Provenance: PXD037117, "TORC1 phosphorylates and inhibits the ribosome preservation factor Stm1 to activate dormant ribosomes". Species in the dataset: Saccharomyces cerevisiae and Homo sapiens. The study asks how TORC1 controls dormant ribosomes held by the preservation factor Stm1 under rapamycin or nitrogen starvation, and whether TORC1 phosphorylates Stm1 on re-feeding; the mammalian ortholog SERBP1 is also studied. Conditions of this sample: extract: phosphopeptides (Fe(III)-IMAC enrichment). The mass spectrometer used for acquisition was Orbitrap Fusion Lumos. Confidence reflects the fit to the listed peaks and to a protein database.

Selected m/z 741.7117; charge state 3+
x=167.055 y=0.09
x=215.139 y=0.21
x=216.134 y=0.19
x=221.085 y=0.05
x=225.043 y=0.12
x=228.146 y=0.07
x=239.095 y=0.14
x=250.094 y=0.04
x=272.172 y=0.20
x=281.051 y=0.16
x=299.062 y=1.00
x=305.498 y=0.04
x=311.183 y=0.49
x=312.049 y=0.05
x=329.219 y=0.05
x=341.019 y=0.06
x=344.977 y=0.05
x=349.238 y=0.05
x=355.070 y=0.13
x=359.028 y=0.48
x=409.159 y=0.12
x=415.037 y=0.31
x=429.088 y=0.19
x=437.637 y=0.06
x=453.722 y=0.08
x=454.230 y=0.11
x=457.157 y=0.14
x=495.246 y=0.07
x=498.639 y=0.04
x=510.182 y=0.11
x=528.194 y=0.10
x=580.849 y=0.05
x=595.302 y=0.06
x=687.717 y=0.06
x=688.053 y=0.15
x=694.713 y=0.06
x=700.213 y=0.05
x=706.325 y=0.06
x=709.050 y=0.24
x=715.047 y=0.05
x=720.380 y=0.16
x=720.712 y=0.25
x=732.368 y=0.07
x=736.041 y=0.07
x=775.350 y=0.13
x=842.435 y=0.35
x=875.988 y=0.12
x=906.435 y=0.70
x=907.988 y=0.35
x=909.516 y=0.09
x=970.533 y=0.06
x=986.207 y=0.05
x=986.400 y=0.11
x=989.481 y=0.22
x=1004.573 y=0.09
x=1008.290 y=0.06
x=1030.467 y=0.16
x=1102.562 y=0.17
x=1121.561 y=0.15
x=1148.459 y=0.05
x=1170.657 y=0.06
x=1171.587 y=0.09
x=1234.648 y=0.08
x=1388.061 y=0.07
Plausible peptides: no confident match
Neutral mass: 2222.113 Da